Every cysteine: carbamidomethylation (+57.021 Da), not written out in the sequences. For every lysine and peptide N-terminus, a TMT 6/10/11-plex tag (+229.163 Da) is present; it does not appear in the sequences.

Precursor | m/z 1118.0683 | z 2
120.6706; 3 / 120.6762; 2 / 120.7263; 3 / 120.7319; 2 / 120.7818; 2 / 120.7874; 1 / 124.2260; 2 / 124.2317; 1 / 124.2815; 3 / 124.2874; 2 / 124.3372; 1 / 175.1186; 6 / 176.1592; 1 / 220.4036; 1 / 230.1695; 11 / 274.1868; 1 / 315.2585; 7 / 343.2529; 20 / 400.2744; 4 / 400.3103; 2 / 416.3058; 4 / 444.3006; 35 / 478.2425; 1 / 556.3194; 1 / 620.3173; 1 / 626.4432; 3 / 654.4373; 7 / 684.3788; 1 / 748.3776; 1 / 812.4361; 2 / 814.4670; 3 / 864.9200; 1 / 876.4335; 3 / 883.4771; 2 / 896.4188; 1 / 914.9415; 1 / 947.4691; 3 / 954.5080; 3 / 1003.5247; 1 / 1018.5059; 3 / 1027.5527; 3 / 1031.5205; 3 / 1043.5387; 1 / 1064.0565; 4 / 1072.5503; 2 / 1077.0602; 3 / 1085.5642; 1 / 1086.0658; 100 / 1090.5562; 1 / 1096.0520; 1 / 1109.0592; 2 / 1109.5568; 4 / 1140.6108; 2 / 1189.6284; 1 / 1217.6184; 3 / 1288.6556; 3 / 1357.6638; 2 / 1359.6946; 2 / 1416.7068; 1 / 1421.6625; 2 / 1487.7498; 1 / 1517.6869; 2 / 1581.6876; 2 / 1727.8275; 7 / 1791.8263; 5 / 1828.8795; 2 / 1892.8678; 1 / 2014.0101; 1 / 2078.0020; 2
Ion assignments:
m/z 175.1186: y_1
m/z 274.1868: y_2
m/z 478.2425: y_4
m/z 620.3173: y_6
m/z 748.3776: y_8
m/z 876.4335: y_10
m/z 947.4691: y_11
m/z 1018.5059: y_12
m/z 1421.6625: y_16
m/z 1581.6876: y_17
m/z 1791.8263: y_19
m/z 896.4188: y_19(2+)
m/z 1892.8678: y_20
m/z 343.2529: b_1
m/z 444.3006: b_2
m/z 654.4373: b_4
m/z 814.4670: b_5
m/z 1031.5205: b_7
m/z 1217.6184: b_9
m/z 1288.6556: b_10
m/z 1359.6946: b_11
m/z 1416.7068: b_12
m/z 1487.7498: b_13
m/z 556.3194: y_6-CH4SO
m/z 684.3788: y_8-CH4SO
m/z 812.4361: y_10-CH4SO
m/z 883.4771: y_11-CH4SO
m/z 954.5080: y_12-CH4SO
m/z 1140.6108: y_14-CH4SO
m/z 1357.6638: y_16-CH4SO
m/z 1517.6869: y_17-CH4SO
m/z 1727.8275: y_19-CH4SO
m/z 1828.8795: y_20-CH4SO
m/z 315.2585: a_1
m/z 416.3058: a_2
m/z 626.4432: a_4
m/z 1003.5247: a_7
m/z 1189.6284: a_9
m/z 1086.0658: parent-CH4SO(2+)
m/z 1109.0592: parent-H2O(2+)
m/z 1109.5568: parent-NH3(2+)
m/z 230.1695: intact tag
Hits:
1. LTPICGCSVAAGAGAAAGM[+15.9949]VR 99%
Molecular formula: C89[13C]4H160N27[15N]O29S3; Calculated mass: 2234.1173 Da; Error: +2.1 ppm; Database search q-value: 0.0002

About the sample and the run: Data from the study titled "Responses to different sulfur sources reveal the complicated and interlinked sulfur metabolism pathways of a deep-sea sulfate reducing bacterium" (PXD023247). Material from Oceanidesulfovibrio marinus was analysed. The sample: run type: fraction series; strain: CS1; material: cells. For digestion, trypsin was used. MS instrument: Q Exactive Plus | fragmentation: HCD.